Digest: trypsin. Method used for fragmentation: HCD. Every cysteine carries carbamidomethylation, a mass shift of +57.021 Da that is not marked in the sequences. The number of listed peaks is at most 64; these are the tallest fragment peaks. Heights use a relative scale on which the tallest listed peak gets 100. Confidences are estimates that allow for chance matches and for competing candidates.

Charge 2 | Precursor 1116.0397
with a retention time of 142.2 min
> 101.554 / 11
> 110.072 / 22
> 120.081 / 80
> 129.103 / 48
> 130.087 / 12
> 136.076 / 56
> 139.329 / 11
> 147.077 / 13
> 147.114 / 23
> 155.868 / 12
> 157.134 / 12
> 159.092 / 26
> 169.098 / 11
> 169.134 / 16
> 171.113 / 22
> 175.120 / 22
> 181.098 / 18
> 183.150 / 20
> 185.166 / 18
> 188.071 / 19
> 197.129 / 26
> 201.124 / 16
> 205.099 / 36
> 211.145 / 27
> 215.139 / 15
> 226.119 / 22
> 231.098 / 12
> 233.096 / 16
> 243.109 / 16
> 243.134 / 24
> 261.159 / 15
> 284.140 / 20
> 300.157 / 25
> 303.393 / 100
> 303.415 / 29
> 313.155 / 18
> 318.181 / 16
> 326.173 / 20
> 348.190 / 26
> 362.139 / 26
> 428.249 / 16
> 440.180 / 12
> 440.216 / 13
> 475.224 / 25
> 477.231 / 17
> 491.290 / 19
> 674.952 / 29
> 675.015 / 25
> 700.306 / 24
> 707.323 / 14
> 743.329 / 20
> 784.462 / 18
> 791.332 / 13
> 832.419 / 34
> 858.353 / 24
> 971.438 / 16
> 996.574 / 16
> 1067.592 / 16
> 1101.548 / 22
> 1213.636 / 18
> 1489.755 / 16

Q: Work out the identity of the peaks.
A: 147.114 = y1 +K, 261.159 = y2 +N, 348.190 = y3 +S, 477.231 = y4 +E, 832.419 = y7 +NQI, 233.096 = b2 +TM, 362.139 = b3 +E, 475.224 = b4 +L, 743.329 = b6 +MH, 858.353 = b7 +D, 971.438 = b8 +L, 129.103 = y1-H2O, 130.087 = y1-NH3, 205.099 = a2, 110.072 = Imm-H

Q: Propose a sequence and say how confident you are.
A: TMELMHDLIDSINQIESNK, 0.99

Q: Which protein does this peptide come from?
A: Enoyl-CoA delta isomerase 1, mitochondrial (CG4592, Q6NN20), residues 59 to 77; it is shared, with other genes numbering 1.

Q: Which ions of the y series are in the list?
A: y1, y2, y3, y4 and y7.